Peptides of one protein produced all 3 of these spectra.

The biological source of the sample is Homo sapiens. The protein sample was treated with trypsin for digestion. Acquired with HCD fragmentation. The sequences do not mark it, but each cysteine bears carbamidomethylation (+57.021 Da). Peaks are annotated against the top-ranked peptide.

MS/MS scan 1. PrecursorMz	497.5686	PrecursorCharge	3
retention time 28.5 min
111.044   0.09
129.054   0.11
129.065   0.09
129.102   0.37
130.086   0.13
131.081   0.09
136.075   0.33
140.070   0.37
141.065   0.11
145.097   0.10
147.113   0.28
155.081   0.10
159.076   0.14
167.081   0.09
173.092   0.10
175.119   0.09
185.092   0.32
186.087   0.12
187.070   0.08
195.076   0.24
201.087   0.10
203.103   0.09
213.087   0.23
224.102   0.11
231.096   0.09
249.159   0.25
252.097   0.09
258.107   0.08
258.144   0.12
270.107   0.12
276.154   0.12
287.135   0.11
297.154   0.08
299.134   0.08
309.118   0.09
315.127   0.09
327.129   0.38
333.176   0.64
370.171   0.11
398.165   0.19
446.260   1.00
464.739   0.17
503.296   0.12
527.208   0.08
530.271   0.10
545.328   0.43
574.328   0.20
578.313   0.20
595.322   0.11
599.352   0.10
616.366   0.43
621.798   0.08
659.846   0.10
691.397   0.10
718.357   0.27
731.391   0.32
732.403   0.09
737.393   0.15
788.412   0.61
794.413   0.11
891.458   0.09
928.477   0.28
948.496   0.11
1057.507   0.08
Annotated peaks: y1 +K at 147.113; y2 +E at 276.154; y3 +G at 333.176; y4 +L at 446.260; y5 +V at 545.328; y6 +A at 616.366; y7 +D at 731.391; y8 +G at 788.412; b2 +ET at 231.096; y1-H2O at 129.102; y1-NH3 at 130.086; y2-H2O at 258.144; y10-H2O at 928.477; y10-H2O++ at 464.739; y11-H2O at 1057.507; y14-H2O++ at 621.798; b2-H2O at 213.087; b3-H2O at 270.107; b4-H2O at 327.129; b5-H2O at 398.165; b6-H2O at 527.208; a2 at 203.103; int. GA at 129.065; int. TG-CO at 131.081; int. TG-H2O at 141.065; int. TG at 159.076; int. AE-CO at 173.092; int. GGA at 186.087; int. EG at 187.070; int. AE at 201.087; int. GAE at 258.107; int. TGGA at 287.135; int. GGAE at 315.127
Peptide call: ETGGAEGTGDAVLGEK
Confidence: secure, 99%

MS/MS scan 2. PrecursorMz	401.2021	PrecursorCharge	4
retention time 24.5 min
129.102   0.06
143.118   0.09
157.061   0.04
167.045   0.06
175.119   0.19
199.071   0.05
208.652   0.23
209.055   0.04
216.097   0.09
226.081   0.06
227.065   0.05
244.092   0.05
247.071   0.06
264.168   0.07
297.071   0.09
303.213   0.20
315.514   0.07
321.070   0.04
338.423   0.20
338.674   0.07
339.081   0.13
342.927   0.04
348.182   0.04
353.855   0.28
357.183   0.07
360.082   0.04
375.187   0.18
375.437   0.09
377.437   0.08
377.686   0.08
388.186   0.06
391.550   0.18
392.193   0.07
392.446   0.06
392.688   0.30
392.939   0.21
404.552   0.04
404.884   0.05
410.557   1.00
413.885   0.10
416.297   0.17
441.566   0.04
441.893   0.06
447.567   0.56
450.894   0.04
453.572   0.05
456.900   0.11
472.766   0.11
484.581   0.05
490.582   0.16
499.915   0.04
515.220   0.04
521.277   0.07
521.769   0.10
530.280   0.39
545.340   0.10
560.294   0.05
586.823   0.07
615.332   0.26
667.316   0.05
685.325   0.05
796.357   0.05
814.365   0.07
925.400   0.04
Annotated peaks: y1 +R at 175.119; y2 +K at 303.213; y3 +I at 416.297; y3++ at 208.652; y4 +E at 545.340; y7++ +RNE at 472.766; y7+++ at 315.514; y8++ +D at 530.280; y8+++ at 353.855; y9++ +L at 586.823; y9+++ at 391.550; y10++ +G at 615.332; y10+++ at 410.557; y11+++ +E at 453.572; b2 +NE at 244.092; b7 at 814.365; y4-H2O++ at 264.168; y8-H2O++ at 521.277; y8-NH3++ at 521.769; b2-H2O at 226.081; b2-NH3 at 227.065; b7-H2O at 796.357; a2 at 216.097; int. DRNE at 515.220
Peptide call: NEEGLDRNEEIKR
Confidence: secure, 99%

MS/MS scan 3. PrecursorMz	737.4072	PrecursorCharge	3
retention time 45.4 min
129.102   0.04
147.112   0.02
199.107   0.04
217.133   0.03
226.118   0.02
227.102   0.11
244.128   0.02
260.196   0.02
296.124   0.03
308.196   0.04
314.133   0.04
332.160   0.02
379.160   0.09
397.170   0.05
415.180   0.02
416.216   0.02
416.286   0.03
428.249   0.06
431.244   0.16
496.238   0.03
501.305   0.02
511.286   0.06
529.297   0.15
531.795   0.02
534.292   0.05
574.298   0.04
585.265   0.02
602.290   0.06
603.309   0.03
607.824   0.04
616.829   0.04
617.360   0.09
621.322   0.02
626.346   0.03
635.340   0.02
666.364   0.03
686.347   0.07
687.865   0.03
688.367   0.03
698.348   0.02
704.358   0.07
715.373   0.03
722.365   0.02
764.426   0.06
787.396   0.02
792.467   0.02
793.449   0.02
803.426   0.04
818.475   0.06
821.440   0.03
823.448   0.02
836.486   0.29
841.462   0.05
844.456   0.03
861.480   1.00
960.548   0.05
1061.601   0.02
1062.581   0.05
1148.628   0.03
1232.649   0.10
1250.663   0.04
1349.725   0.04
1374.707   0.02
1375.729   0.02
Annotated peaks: y1 +K at 147.112; y2 +L at 260.196; y4 +GV at 416.286; y6 +SN at 617.360; y7 +F at 764.426; y8 +P at 861.480; y8++ at 431.244; y9 +V at 960.548; y10 +T at 1061.601; y11 +S at 1148.628; y13++ +PE at 687.865; y16++ +PPL at 841.462; b2 +DK at 244.128; b4 +AI at 428.249; b5 +T at 529.297; b6 +P at 626.346; b8 +PL at 836.486; b10 +PE at 1062.581; b10++ at 531.795; b12 +ST at 1250.663; b13 +V at 1349.725; y1-H2O at 129.102; y8-NH3 at 844.456; b2-H2O at 226.118; b2-NH3 at 227.102; b5-H2O at 511.286; b8-H2O at 818.475; b12-H2O at 1232.649; b12-H2O++ at 616.829; b13-H2O++ at 666.364; b14-NH3++ at 715.373; a5 at 501.305; int. TP at 199.107; int. PES-H2O at 296.124; int. PPL at 308.196; int. PES at 314.133; int. PFS at 332.160; int. PEST at 415.180; int. PPLPE at 534.292; int. PFSNGV at 602.290; int. PPLPES at 621.322; y13++ isotope at 688.367
Peptide call: DKAITPPLPESTVPFSNGVLK
Confidence: secure, 99%

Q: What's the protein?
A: A-kinase anchor protein 1, mitochondrial (AKAP1, Q92667).

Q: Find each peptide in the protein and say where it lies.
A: ETGGAEGTGDAVLGEK (198-213), NEEGLDRNEEIKR (334-346), DKAITPPLPESTVPFSNGVLK (529-549).

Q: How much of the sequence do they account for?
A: They cover 50 of 903 residues (6%).